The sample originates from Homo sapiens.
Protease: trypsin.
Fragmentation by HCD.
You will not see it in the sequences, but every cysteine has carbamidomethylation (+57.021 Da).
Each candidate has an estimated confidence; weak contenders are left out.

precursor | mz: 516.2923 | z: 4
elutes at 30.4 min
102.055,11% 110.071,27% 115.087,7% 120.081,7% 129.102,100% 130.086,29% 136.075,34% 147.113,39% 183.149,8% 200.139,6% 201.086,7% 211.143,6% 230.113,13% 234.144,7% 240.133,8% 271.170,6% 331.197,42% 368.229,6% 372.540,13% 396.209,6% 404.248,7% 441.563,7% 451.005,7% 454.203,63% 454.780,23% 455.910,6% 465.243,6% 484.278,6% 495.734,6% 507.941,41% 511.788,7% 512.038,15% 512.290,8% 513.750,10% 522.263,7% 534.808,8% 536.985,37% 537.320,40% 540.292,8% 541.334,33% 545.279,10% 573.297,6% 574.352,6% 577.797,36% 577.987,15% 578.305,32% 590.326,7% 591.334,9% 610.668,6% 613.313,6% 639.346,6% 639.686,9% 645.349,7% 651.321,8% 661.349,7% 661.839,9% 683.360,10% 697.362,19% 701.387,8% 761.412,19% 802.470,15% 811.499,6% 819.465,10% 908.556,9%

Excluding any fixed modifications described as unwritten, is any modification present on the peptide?
Yes, list cyclisation to pyroglutamate on the N-terminus.

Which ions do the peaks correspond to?
imm E	102.055
y1-H2O	129.102
y1-NH3	130.086
y1	147.113
int(PL-CO)	183.149
int(AK)	200.139
int(PL)	211.143
y2	234.144
int(PAA)	240.133
y5^2	271.170
y3	331.197
int(KPAA)	368.229
b12^3	441.563
b4	454.203
y9^2	454.780
b13^3	465.243
b14^3	507.941
prec-H2O^4	511.788
prec-NH3^4	512.038
prec-NH3^4+i	512.290
b9^2	513.750
y15^3	536.985
y15^3+i	537.320
b15^3	540.292
y5	541.334
b10^2	577.797
b16^3	577.987
b18^3	639.346
b18^3+i	639.686
b12^2	661.839
b13^2	697.362
b14^2	761.412
y8	811.499
y9	908.556

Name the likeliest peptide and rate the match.
(-17.03)-QRADSRESLKPAAKPLPSK
Assignment confidence: near certain
Runners-up: none found

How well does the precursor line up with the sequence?
The computed m/z is 516.2905; the error is therefore +3.4 ppm.

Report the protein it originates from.
Microtubule-associated protein 1B (MAP1B, P46821), residues 537 to 555.

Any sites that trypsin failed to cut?
Missed after R2 and R6; count 2.

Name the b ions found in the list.
b4, b9, b10, b12, b13, b14, b15, b16 and b18.